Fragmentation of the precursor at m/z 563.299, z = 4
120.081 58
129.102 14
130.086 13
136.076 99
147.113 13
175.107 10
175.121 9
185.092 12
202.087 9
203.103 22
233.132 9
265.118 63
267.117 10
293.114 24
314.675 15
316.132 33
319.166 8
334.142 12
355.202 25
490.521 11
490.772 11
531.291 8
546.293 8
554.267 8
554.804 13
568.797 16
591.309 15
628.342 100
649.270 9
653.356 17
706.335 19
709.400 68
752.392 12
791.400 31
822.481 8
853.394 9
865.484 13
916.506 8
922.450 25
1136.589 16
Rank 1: YEPNFAHGLASLQIPHGATVK
Match confidence: 0.60
Runners-up: anything else 0.40
What each peak is: F immonium (120.08), y1-H2O (129.10), y1-NH3 (130.09), Y immonium (136.08), y1 (147.11), a2 (265.12), b2 (293.11), y7++ (355.20), y19+++ (653.36), b13-NH3++ (706.34), y7 (709.40), y8 (822.48), y17-NH3++ (865.48)

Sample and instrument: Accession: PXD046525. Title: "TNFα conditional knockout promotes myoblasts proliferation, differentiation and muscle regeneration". The sample was taken from Mus musculus. Conditions of this sample: material: primary myoblasts; genotype: floxed control (Tnf flox); time: 2 days differentiation; extract: cytoplasmic protein fraction. The enzyme used for digestion was trypsin. The spectra come from Orbitrap Exploris 480, and fragmentation was by HCD.